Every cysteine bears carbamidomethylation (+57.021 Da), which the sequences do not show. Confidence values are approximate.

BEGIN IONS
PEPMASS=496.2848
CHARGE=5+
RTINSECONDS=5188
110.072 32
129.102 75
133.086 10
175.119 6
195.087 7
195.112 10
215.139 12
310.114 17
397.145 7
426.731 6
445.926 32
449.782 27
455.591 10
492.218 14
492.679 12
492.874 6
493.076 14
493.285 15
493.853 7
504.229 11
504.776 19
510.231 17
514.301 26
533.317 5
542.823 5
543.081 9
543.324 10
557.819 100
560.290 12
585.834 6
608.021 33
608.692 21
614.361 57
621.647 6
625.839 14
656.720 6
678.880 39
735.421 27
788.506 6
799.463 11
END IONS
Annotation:
175.12,y1
449.78,y7^2+
514.30,y8^2+
557.82,y9^2+
614.36,y10^2+
678.88,y11^2+
735.42,y12^2+
799.46,y13^2+
533.32,y13^3+
656.72,y16^3+
195.09,b2
310.11,b3
397.15,b4
510.23,b5
504.78,b9^2+
625.84,b11^2+
492.22,b5-18
492.68,precursor-18^5+
492.87,precursor-17^5+
110.07,imm(H)
493.08,precursor-17^5+ isotope
Hits:
- HGDSLKEIKIEISELNRVIQR (99%)
Theoretical neutral mass: 2476.3762 Da
Precursor mass error: +4.6 ppm
Share of listed intensity explained: 61%
Species: Homo sapiens
Measured neutral mass: 2476.388 Da
Residues whose order the peaks leave open: H1-G2, K6-I8, L15-Q20

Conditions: The specimen is from Homo sapiens. The sample: clinical group: acute myeloid leukemia; method: Q Exactive LC-MS/MS. Digestion protease: trypsin. Tandem mass spectra were obtained by HCD.